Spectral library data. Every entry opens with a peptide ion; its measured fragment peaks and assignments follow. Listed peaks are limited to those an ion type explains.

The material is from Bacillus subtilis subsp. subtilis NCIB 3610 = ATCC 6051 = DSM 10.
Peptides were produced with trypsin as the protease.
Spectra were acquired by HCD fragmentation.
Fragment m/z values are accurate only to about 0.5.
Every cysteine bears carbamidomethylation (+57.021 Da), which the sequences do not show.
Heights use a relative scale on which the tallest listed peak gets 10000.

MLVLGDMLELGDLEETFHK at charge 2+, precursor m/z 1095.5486
[217.2, 5474] (a(2))
[245.1, 10000] (b(2))
[266.2, 793] (y(2)-18)
[284.2, 2498] (y(2))
[326.1, 753] (b(3)-18)
[344.1, 7549] (b(3))
[431.2, 1114] (y(3))
[457.1, 1024] (b(4))
[532.1, 1494] (y(4))
[611.3, 1068] (b(6)-18)
[629.3, 1610] (b(6))
[659.2, 892] (y(11)(2+))
[661.2, 2013] (y(5))
[662.3, 917] (y(5) M+1)
[742.2, 569] (b(7)-18)
[760.2, 1224] (b(7))
[790.1, 1187] (y(6))
[873.3, 696] (b(8))
[903.3, 1666] (y(7))
[924.2, 1192] (y(16)(2+))
[1002.3, 669] (b(9))
[1018.3, 678] (y(8))
[1075.4, 3848] (y(9))
[1172.5, 583] (b(11))
[1188.5, 2593] (y(10))
Chance of being right: 0.99